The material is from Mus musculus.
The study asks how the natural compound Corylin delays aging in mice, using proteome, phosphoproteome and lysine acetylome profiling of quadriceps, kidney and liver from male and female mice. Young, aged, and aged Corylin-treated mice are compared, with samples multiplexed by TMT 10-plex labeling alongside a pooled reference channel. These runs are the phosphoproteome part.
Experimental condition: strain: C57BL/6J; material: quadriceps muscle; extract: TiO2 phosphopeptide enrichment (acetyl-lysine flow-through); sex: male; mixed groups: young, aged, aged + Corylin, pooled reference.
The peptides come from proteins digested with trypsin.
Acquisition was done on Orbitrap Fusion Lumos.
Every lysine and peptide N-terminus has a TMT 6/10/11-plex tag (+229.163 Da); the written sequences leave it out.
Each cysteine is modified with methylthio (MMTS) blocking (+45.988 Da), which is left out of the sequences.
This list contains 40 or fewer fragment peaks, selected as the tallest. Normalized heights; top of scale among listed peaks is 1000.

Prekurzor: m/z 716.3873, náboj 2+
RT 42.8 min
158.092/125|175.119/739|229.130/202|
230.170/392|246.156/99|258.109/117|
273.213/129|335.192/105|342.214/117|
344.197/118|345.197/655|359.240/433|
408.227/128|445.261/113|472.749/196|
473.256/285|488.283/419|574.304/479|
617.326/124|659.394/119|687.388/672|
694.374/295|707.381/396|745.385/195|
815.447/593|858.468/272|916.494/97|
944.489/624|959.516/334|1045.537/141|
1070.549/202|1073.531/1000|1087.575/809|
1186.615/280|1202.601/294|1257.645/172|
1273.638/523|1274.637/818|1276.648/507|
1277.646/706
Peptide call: DQTLQEELAR
Match confidence: near certain
Chemical formula: C57[13C]4H103N16[15N]O22; Mass error: +2.3 ppm; Explained intensity: 73%; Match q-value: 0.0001; Protein: Alpha-actinin-3 (Actn3, O88990); Protein's organism: Mus musculus; Order not shown by the fragments: none
Identified fragments: y1-NH3 (158.092) | y1 (175.119) | y2-NH3 (229.130) | whole tag (230.170) | y2 (246.156) | int(QE) (258.109) | y3-NH3 (342.214) | b1 (345.197) | y3 (359.240) | a2 (445.261) | b2 (473.256) | y4 (488.283) | b3 (574.304) | y5 (617.326) | a4 (659.394) | b4 (687.388) | parent-H2O++ (707.381) | y6 (745.385) | b5 (815.447) | y7 (858.468) | a6 (916.494) | b6 (944.489) | y8 (959.516) | a7 (1045.537) | y9-NH3 (1070.549) | b7 (1073.531) | y9 (1087.575) | b8 (1186.615) | b9 (1257.645)